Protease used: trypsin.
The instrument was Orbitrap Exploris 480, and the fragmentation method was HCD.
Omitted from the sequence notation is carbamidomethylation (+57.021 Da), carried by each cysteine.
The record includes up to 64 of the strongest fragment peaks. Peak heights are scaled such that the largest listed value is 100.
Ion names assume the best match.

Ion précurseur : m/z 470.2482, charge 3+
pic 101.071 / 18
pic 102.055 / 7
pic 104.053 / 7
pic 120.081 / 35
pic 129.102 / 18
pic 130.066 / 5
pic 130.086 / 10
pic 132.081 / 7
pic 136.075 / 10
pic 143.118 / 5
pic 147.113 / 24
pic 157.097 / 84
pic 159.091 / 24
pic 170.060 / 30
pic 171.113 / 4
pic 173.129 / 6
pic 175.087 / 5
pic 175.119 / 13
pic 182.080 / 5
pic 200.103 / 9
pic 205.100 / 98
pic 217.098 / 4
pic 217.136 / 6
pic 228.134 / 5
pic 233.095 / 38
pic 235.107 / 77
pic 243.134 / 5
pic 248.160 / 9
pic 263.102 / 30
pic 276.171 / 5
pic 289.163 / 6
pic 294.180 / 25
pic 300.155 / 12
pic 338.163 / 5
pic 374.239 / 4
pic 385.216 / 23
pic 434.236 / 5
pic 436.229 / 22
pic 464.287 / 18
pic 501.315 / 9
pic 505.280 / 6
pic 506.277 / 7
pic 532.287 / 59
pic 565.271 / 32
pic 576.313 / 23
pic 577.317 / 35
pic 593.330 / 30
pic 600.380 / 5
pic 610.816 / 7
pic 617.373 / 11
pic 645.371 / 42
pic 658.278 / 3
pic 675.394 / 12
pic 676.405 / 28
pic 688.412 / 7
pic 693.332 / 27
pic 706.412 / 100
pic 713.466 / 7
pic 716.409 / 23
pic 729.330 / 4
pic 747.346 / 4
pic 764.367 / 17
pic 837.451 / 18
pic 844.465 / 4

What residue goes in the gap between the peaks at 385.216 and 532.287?
The difference is 147.071, which corresponds to phenylalanine (F), residue mass 147.068.

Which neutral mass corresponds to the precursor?
1407.723 Da, from (m/z − 1.00728) × 3.

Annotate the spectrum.
* 175.119 = y1 +R
* 289.163 = y2 +N
* 436.229 = y3 +F
* 565.271 = y4 +E
* 693.332 = y5 +Q
* 764.367 = y6 +A
* 385.216 = b3 +RLD
* 532.287 = b4 +F
* 645.371 = b5 +L
* 716.409 = b6 +A
* 844.465 = b7 +Q
* 338.163 = y5-H2O^2
* 747.346 = y6-NH3
* 617.373 = a5
* 688.412 = a6
* 101.071 = Imm-Q
* 102.055 = Imm-E
* 120.081 = Imm-F

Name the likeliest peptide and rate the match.
- RLDFLAQEFNR, very strong
Probably mixed in: TMIEGIFK, 2+, precursor 469.75. Ions: y1 147.113, b2 233.095, y2 294.180, y4 464.287, y5 593.330, y6 706.412, y7 837.451